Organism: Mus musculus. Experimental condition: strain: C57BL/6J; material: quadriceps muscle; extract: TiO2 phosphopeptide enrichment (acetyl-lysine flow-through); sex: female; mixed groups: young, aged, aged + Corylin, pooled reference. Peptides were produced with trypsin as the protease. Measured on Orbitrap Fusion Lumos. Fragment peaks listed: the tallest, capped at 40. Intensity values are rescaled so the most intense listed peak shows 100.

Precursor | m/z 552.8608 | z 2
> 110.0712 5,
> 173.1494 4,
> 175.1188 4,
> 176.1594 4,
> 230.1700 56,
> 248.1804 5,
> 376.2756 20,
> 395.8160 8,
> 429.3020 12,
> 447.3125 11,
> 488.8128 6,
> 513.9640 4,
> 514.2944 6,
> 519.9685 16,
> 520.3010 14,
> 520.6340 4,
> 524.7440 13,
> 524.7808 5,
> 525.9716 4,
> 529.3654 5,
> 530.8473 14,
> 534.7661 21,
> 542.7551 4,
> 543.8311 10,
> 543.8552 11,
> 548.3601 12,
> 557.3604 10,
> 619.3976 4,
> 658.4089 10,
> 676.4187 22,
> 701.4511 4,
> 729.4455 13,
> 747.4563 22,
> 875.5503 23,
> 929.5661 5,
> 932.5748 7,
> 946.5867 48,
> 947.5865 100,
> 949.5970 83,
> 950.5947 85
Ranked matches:
1. [+229.1629]-KAGATAK[+229.1629], about even
2. K[+229.1629]AGATAK[+229.1629], less likely
These differ only in where the modification sits.
Protein's organism: Mus musculus
Measured neutral mass: 1103.707 Da
Fragment annotation for the leading candidate:
> 110.0712 5 (?),
> 173.1494 4 (?),
> 175.1188 4 (?),
> 176.1594 4 (?),
> 230.1700 56 (whole tag),
> 248.1804 5 (?),
> 376.2756 20 (y1),
> 395.8160 8 (?),
> 429.3020 12 (b2),
> 447.3125 11 (y2),
> 488.8128 6 (?),
> 513.9640 4 (?),
> 514.2944 6 (?),
> 519.9685 16 (?),
> 520.3010 14 (?),
> 520.6340 4 (?),
> 524.7440 13 (?),
> 524.7808 5 (?),
> 525.9716 4 (?),
> 529.3654 5 (a4),
> 530.8473 14 (?),
> 534.7661 21 (?),
> 542.7551 4 (?),
> 543.8311 10 (?),
> 543.8552 11 (precursor-H2O(2+)),
> 548.3601 12 (y3),
> 557.3604 10 (b4),
> 619.3976 4 (y4),
> 658.4089 10 (b5),
> 676.4187 22 (y5),
> 701.4511 4 (a6),
> 729.4455 13 (b6),
> 747.4563 22 (y6),
> 875.5503 23 (?),
> 929.5661 5 (?),
> 932.5748 7 (?),
> 946.5867 48 (?),
> 947.5865 100 (?),
> 949.5970 83 (?),
> 950.5947 85 (?)